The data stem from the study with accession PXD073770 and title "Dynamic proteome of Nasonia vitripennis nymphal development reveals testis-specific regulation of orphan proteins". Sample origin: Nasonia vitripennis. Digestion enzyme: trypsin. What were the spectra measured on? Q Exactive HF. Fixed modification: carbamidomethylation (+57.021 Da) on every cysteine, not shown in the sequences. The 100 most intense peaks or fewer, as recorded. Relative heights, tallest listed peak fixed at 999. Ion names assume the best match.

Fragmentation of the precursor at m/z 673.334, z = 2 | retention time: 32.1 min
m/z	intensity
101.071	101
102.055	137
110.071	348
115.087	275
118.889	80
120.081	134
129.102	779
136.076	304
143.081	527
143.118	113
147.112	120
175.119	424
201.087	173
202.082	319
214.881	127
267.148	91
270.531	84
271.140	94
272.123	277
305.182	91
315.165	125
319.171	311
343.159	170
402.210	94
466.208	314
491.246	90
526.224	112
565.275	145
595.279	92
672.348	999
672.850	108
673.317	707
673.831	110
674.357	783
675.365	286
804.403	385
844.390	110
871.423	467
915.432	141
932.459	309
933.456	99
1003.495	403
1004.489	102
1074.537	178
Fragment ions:
147.112 y1
305.182 y3
491.246 y5
804.403 y8
932.459 y9
1003.495 y10
1074.537 y11
143.081 b2
272.123 b3
343.159 b4
129.102 y1-H2O
915.432 y9-NH3
115.087 a2
315.165 a4
271.140 int AAQ
101.071 immonium Q
102.055 immonium E
933.456 y9 isotope
What it could be:
* AAEAAQEALADSAK | 99%
Modifications: none | Calculated monoisotopic mass: 1344.6521 Da | Backbone bonds with an ion: 8 of 13 | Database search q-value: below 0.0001 | Measured neutral mass: 1344.653 Da